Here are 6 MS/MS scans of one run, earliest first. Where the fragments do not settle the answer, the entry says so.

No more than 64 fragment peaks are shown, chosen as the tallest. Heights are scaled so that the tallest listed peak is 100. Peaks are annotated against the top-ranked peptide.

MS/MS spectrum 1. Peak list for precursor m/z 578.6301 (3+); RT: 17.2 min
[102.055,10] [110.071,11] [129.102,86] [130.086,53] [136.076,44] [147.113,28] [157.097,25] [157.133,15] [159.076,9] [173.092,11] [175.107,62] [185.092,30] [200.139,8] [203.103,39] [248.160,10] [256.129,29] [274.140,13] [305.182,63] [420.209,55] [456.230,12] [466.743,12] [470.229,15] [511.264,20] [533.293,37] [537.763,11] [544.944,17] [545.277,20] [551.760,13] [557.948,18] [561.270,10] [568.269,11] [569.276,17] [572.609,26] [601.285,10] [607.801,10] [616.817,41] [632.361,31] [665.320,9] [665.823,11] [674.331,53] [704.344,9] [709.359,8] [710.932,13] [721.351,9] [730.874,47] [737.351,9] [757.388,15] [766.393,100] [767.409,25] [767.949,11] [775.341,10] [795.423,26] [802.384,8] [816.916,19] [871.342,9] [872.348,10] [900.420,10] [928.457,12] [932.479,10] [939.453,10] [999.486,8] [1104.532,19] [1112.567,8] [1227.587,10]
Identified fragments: none made
Putative peptide: unassigned

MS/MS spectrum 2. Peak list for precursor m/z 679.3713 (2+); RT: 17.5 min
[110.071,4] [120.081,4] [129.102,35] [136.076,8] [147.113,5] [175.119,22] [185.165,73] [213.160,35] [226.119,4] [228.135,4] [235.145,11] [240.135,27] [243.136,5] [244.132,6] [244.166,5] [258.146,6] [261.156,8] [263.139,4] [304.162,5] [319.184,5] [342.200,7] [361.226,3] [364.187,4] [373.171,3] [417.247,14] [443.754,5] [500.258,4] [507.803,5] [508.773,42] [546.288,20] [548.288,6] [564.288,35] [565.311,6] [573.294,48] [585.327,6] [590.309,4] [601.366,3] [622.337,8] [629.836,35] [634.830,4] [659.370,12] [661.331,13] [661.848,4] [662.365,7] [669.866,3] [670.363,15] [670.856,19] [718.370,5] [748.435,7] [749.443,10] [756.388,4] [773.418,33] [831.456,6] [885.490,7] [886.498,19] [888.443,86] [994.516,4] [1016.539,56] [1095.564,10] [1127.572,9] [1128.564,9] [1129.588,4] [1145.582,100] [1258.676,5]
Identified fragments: none made
Putative peptide: unidentified

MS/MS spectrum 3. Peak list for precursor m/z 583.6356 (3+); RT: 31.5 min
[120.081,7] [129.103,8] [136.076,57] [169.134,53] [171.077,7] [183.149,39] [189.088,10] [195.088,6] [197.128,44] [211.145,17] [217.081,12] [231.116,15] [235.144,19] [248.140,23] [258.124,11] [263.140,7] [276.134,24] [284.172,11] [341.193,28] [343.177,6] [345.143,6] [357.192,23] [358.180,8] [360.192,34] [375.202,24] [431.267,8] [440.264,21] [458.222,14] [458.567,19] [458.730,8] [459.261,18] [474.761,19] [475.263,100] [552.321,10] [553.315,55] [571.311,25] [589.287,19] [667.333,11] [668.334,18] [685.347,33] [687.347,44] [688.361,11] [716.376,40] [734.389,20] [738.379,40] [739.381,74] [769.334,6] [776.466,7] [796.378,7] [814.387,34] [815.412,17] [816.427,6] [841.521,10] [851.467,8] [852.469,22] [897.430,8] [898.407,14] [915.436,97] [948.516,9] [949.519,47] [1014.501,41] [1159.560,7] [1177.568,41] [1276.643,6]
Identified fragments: none made
Putative peptide: unknown
Some peaks fit a peptide that may have been co-isolated: QFVPVYVTENMVGHK, charge 3, m/z 583.30; its peaks: b2 (276.134), y2 (284.172), y3 (341.193), b3 (375.202), y4 (440.264), y6 (685.347), b6 (734.389), y7 (814.387), y8 (915.436), y9 (1014.501), y10 (1177.568), y11 (1276.643)

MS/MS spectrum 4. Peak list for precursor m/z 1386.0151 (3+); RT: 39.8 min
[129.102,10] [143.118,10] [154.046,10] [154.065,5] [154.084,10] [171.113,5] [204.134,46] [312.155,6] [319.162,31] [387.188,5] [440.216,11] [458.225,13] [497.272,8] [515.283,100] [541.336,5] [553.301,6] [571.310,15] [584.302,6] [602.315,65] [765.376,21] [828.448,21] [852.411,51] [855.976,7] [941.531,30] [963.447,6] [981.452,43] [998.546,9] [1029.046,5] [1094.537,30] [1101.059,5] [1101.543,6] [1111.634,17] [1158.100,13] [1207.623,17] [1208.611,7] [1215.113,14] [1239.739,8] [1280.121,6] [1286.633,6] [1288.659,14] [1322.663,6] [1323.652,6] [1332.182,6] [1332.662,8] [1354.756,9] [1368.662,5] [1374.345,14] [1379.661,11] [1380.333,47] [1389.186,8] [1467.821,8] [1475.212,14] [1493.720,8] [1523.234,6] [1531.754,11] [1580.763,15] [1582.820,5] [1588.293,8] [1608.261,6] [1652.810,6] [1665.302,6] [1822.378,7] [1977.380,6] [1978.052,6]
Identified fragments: none made
Putative peptide: unknown

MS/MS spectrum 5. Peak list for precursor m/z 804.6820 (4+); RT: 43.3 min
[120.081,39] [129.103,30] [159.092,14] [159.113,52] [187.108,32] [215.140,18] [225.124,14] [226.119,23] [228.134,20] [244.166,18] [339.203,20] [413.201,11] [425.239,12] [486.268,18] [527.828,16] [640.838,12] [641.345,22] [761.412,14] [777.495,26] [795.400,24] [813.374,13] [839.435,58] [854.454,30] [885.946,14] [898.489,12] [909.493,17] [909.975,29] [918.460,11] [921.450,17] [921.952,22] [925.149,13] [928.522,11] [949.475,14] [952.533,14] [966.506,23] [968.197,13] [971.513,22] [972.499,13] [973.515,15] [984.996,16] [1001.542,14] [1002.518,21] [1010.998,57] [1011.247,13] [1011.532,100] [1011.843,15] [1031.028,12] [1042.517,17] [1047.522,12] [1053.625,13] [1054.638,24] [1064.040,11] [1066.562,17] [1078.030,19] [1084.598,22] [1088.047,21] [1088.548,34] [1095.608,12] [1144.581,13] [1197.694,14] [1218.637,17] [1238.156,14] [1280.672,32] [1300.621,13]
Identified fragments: y2 +PK (244.166), y17++ (966.506), y18++ +E (1031.028), y19++ +N (1088.047), y20++ +L (1144.581), y24+++ (925.149), y1-H2O (129.103), b2-H2O (225.124), b4-H2O (425.239), a2 (215.140), imm(F) (120.081), y19++ isotope (1088.548)
Putative peptide: ELSIPQLFLNEDDYTSLASELSLKKHPK
Certainty: 60%
Alternative assignments: none of these, 40%

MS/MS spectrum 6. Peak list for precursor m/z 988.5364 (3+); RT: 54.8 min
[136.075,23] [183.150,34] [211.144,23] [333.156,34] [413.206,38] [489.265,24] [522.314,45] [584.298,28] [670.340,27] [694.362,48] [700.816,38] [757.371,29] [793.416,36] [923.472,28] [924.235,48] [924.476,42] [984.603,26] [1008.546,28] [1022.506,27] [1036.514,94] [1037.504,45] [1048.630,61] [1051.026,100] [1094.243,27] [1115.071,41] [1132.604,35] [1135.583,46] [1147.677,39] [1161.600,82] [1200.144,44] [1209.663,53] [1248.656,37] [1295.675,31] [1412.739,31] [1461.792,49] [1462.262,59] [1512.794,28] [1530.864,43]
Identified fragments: none made
Putative peptide: unknown

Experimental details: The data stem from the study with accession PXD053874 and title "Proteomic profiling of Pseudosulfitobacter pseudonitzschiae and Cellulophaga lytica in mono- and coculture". Organisms in this study: Cellulophaga lytica and Pseudosulfitobacter pseudonitzschiae. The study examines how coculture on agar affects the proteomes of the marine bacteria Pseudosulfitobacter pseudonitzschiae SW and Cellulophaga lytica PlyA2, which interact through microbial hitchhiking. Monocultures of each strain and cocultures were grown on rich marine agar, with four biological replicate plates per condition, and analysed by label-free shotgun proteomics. Conditions of this sample: material: cells from agar colonies; medium: RMAR agar (1.2% agar). Digestion protease: trypsin. Note that the data were acquired on Orbitrap Exploris 480 with HCD fragmentation.